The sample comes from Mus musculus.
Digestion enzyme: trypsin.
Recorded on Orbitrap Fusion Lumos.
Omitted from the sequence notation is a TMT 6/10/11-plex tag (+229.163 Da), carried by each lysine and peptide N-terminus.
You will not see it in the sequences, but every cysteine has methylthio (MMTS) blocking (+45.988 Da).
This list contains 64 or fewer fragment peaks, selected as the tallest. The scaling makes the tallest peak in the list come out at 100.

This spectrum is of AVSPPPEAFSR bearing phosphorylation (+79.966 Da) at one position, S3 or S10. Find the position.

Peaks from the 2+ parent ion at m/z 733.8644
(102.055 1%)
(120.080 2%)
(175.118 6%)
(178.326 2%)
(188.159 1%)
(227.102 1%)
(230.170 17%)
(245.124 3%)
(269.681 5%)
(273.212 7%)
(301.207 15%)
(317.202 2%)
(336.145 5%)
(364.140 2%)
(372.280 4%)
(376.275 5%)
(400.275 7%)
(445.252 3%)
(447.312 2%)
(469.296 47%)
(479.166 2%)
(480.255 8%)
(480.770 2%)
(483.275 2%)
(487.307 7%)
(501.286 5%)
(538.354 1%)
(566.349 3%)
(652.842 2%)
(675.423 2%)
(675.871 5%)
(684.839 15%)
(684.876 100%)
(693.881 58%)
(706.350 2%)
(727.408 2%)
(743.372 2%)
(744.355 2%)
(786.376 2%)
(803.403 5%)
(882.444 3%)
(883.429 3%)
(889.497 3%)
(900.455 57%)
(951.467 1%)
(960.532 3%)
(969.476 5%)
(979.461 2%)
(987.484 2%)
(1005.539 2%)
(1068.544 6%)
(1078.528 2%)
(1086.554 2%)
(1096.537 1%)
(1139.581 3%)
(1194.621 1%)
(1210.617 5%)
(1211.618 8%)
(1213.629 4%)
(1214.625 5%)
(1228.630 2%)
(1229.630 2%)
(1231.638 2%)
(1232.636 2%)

The modification lies on S3, hence AVS[Phospho]PPPEAFSR. The site that agrees with y4 at 480.255, y7 at 803.403 and y8 at 900.455 is S3 and not S10.

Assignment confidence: high, 99%
Fragment ions: 102.06 immonium E, 120.08 immonium F, 175.12 y1, 227.10 internal-PE, 230.17 tag ion, 245.12 y2-NH3, 273.21 a1, 301.21 b1, 372.28 a2, 400.28 b2, 469.30 b3-H3PO4, 480.26 y4, 566.35 b4-H3PO4, 684.88 precursor-H3PO4++, 706.35 y6, 743.37 b5-H2O, 786.38 y7-NH3, 803.40 y7, 882.44 y8-H2O, 883.43 y8-NH3, 889.50 b7-H3PO4, 900.46 y8, 960.53 b8-H3PO4, 1068.54 y10-H3PO4